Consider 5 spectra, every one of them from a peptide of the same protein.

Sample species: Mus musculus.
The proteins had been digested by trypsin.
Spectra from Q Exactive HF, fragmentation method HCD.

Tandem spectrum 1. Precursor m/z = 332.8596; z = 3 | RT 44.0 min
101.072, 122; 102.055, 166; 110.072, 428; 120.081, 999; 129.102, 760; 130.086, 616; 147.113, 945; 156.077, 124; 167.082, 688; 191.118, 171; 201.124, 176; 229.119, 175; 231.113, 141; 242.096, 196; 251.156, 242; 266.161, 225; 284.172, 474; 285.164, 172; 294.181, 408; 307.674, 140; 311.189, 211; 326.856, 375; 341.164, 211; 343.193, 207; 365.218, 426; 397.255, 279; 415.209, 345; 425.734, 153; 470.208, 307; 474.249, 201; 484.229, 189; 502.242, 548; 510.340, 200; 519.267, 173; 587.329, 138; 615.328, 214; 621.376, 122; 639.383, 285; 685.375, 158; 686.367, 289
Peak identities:
- y1, 147.113
- y2, 294.181
- y3, 365.218
- b4, 519.267
- b7++, 425.734
- y1-H2O, 129.102
- y1-NH3, 130.086
- b3-NH3, 415.209
- b4-NH3, 502.242
- b5-NH3, 615.328
- b5-H2O++, 307.674
- b6-H2O, 685.375
- b6-NH3, 686.367
- b6-H2O++, 343.193
- a1, 101.072
- p-H2O+++, 326.856
- int. SI, 201.124
- imm F, 120.081
Plausible peptides:
#1 QFRSIAFK | 0.98

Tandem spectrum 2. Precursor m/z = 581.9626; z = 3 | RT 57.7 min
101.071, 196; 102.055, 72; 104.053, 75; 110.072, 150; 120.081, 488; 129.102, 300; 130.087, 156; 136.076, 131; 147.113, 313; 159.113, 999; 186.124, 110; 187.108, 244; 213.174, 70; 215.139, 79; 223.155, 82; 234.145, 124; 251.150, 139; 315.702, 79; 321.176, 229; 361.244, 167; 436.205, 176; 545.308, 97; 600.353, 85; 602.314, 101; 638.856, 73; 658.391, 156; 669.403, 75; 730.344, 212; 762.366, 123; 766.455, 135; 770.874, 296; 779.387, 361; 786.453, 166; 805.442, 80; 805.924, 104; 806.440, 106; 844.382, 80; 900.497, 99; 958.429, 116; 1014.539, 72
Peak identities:
- y1, 147.113
- y2, 234.145
- y3, 321.176
- y4, 436.205
- y6, 730.344
- y7, 844.382
- y8, 958.429
- y13++, 779.387
- b2, 187.108
- b5, 545.308
- b6, 658.391
- b7, 786.453
- b8, 900.497
- b9, 1014.539
- y1-H2O, 129.102
- y1-NH3, 130.087
- y13-NH3++, 770.874
- a2, 159.113
- int. TI, 215.139
- imm Q, 101.071
- imm F, 120.081
Plausible peptides:
#1 SVTRTIQNNFFDSSK | 0.99

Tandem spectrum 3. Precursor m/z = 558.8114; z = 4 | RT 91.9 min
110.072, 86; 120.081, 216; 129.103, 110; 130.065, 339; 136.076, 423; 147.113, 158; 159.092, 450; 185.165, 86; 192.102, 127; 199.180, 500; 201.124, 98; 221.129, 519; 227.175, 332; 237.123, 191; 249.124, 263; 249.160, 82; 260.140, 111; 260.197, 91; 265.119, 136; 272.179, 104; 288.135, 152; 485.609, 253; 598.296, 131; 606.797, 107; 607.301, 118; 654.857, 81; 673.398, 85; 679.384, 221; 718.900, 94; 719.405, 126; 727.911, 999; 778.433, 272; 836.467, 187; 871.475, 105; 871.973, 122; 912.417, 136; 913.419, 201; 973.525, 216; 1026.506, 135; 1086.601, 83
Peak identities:
- y1, 147.113
- y2, 260.197
- y6, 673.398
- y7, 836.467
- y8, 973.525
- y9, 1086.601
- y12++, 679.384
- y13++, 727.911
- y13+++, 485.609
- y14++, 778.433
- y15++, 871.475
- b2, 227.175
- y1-H2O, 129.103
- y13-H2O++, 718.900
- a2, 199.180
- int. YT-CO, 237.123
- int. TW-CO, 260.140
- int. YT, 265.119
- int. TW, 288.135
- imm H, 110.072
- imm Y, 136.076
- imm W, 159.092
- y13-H2O++ 13C, 719.405
- y15++ 13C, 871.973
Plausible peptides:
#1 ILYTWTPGTLLHYGRAELK | 0.99

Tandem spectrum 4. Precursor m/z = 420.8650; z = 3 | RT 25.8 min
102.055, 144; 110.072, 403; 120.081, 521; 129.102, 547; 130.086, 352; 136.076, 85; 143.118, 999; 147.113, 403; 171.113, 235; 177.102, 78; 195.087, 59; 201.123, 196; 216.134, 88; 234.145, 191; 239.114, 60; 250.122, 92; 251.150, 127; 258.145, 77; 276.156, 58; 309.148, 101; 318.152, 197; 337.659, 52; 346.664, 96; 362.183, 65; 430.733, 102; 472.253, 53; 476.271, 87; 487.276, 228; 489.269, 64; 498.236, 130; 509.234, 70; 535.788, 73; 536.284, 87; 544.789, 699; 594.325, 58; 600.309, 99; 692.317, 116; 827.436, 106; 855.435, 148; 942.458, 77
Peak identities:
- y1, 147.113
- y2, 276.156
- y4, 476.271
- b2, 251.150
- b4, 509.234
- y1-H2O, 129.102
- y1-NH3, 130.086
- y2-H2O, 258.145
- b3-H2O, 362.183
- imm E, 102.055
- imm H, 110.072
Plausible peptides:
#1 HLEEEM(+15.99)SLEK | 0.99

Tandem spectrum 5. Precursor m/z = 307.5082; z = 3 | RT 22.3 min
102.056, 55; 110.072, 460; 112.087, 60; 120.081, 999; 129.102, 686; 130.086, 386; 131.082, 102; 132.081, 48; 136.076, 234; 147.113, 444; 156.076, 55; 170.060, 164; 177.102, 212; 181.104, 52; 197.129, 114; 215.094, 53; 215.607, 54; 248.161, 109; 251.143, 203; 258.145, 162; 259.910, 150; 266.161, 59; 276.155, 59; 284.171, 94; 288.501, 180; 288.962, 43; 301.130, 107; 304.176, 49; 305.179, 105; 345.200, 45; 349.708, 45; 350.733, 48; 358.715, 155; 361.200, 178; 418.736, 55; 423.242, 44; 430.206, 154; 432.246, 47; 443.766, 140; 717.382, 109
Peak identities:
- y1, 147.113
- y2, 284.171
- y5++, 358.715
- y6++, 432.246
- y6+++, 288.501
- b3, 361.200
- b3++, 181.104
- y1-H2O, 129.102
- y1-NH3, 130.086
- y2-H2O, 266.161
- y3-NH3, 430.206
- y3-NH3++, 215.607
- a2, 177.102
- int. YH, 301.130
- int. FR, 304.176
- imm H, 110.072
- imm R-NH3, 112.087
- imm F, 120.081
- imm Y, 136.076
Plausible peptides:
#1 GFRIYHK | 0.99

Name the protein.
Synaptojanin-1 (Synj1, Q8CHC4).